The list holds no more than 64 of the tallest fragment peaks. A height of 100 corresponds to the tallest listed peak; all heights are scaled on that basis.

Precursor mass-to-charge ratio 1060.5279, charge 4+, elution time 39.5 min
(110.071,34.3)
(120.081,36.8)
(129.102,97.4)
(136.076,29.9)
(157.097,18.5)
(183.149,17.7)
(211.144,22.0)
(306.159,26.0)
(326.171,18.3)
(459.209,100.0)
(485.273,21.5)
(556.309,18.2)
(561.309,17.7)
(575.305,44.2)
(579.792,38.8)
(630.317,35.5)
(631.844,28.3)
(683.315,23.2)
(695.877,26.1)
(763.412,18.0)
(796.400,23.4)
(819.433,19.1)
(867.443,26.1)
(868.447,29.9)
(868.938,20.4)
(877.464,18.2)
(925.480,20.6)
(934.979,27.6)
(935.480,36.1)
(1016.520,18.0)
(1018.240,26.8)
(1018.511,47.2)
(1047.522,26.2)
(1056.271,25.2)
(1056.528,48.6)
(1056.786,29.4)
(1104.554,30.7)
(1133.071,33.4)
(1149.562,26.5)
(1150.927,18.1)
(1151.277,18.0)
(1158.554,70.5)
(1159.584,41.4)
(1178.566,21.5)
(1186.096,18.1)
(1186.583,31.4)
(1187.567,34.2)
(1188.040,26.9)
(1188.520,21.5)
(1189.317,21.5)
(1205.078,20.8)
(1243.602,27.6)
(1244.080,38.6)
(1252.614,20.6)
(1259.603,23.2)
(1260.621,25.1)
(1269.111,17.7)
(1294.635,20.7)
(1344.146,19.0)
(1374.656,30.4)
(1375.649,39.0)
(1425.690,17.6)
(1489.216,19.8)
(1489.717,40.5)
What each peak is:
306.159: y2 +MR
683.315: y5 +FTE
796.400: y6 +I
867.443: y7 +A
1158.554: y10 +PGH
579.792: y10^2+
1259.603: y11 +T
630.317: y11^2+
1374.656: y12 +D
1047.522: y19^2+
1104.554: y20^2+ +N
1186.096: y21^2+ +Y
1243.602: y22^2+ +D
1489.216: y27^2+
485.273: b5
556.309: b6 +A
575.305: b12^2+
631.844: b13^2+ +I
695.877: b15^2+ +GA
877.464: b18^2+ +YTV
934.979: b19^2+ +D
1016.520: b20^2+ +Y
1252.614: b25^2+
819.433: b17-NH3^2+
868.447: b18-H2O^2+
868.938: b18-NH3^2+
1187.567: b24-NH3^2+
1294.635: b26-NH3^2+
1056.271: precursor-NH3^4+
110.071: imm H
120.081: imm F
136.076: imm Y
935.480: b19^2+ M+1
1056.528: precursor-NH3^4+ M+1
1056.786: precursor-NH3^4+ M+2
1375.649: y12 M+1
1489.717: y27^2+ M+1
Putative IDs:
1. VAKGEAGGITQHIGAYTVDYNGSTLTFLDTPGHAIFTEMR | 90%
Elemental formula: C188H288N50O60S | Calculated monoisotopic mass: 4238.0743 Da | Share of listed intensity explained: 57% | Backbone bonds with an ion: 17 of 39 | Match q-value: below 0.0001 | From protein: Translation initiation factor IF-2 (infB, B2UQQ3) | Location: 210-249 | Species: Akkermansia muciniphila | Neutral mass: 4238.082 Da | Residues whose order the peaks leave open: V1-E5, G7-H12, G14-A15, Y16-V18, G22-L25, T26-L28, P31-H33, F36-E38, M39-R40

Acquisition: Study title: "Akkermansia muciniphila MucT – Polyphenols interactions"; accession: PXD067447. Organism: Akkermansia muciniphila ATCC BAA-835. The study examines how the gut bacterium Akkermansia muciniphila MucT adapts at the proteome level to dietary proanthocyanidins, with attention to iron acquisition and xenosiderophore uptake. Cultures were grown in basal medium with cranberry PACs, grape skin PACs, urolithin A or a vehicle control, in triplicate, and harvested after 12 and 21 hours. Conditions of this sample: strain: MucT (ATCC BAA-835); material: cells; medium: basal medium; treatment: vehicle control; time: 12 h. Enzyme: trypsin. MS2 spectra: HCD, acquired on Orbitrap Exploris 480.